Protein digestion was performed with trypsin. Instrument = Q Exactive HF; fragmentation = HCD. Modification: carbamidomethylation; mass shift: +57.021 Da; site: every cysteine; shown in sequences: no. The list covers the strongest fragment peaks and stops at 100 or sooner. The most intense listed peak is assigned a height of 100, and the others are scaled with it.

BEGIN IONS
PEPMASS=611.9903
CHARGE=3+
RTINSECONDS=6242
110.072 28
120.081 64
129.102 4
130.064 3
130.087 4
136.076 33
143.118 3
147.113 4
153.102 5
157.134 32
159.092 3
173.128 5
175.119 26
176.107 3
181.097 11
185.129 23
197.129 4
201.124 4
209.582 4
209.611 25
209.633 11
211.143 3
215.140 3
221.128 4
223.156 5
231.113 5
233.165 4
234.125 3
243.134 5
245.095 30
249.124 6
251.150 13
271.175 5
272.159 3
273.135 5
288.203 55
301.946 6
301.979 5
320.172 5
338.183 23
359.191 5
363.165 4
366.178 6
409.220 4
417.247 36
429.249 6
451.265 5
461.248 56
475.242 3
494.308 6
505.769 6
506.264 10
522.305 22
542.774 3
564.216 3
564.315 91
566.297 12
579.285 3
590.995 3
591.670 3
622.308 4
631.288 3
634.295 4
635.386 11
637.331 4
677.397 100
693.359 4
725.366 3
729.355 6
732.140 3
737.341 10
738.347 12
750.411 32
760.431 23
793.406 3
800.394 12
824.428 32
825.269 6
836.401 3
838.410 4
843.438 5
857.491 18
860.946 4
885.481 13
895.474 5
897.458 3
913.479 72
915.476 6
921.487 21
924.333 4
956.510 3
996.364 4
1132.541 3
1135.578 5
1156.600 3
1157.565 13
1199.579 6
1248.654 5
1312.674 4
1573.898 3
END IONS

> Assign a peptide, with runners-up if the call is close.
LASLHIDYPM[Oxidation]LFELR
Estimated confidence: 0.99
Alternative assignments: none close

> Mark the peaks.
175.119 = y1 | 288.203 = y2 | 417.247 = y3 | 564.315 = y4 | 677.397 = y5 | 824.428 = y6 | 921.487 = y7 | 461.248 = y7++ | 542.774 = y8++ | 1199.579 = y9 | 1312.674 = y10 | 725.366 = y11++ | 860.946 = y14++ | 185.129 = b2 | 272.159 = b3 | 522.305 = b5 | 635.386 = b6 | 750.411 = b7 | 913.479 = b8 | 505.769 = b9++ | 1157.565 = b10 | 579.285 = b10++ | 271.175 = y2-NH3 | 760.431 = y6-CH4SO | 857.491 = y7-CH4SO | 429.249 = y7-CH4SO++ | 1135.578 = y9-CH4SO | 895.474 = b8-H2O | 157.134 = a2 | 494.308 = a5 | 885.481 = a8 | 173.128 = int. SL-CO | 201.124 = int. SL | 215.140 = int. EL-CO | 223.156 = int. LH-CO | 243.134 = int. EL | 245.095 = int. PM[Oxidation] | 251.150 = int. LH | 320.172 = int. SLH-H2O | 338.183 = int. SLH | 366.178 = int. HID | 409.220 = int. ASLH | 451.265 = int. SLHI | 634.295 = int. PM[Oxidation]LFE | 110.072 = immonium H | 120.081 = immonium F | 136.076 = immonium Y